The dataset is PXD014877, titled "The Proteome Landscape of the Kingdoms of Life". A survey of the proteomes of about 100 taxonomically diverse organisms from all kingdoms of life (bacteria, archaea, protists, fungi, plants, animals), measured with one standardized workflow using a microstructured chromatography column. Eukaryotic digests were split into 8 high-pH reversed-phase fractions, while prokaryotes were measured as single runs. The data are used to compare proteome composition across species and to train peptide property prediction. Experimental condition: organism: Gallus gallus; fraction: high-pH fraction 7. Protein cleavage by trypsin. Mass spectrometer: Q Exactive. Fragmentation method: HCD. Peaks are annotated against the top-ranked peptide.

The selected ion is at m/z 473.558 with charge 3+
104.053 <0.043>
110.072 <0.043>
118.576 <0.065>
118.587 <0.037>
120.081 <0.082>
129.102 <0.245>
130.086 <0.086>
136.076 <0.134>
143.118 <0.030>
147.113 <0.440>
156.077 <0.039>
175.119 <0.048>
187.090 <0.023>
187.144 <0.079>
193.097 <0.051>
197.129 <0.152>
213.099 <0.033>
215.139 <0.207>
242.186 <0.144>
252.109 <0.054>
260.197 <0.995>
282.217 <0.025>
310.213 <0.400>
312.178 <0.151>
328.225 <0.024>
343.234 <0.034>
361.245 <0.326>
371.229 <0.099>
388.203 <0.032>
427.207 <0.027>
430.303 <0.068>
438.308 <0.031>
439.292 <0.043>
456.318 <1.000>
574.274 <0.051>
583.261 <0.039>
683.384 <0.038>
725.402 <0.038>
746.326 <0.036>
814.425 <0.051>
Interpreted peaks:
mz,ion
175.119,y_1+ +R
312.178,y_2+ +H
427.207,y_3+ +N[Deamidated]
574.274,y_4+ +F
252.109,b_2+ +NH
583.261,b_5+ +PSF
746.326,b_6+ +Y
110.072,H immonium
120.081,F immonium
136.076,Y immonium
Rank 1: NHPSFYVFN[Deamidated]HR (90%)
PTMs: deamidation on N9
Calculated mass: 1417.6527 Da
Explained intensity: 12%
Cleavages seen: 7 of 10
Neutral mass: 1417.652 Da
Order not shown by the fragments: N1-H2, P3-F5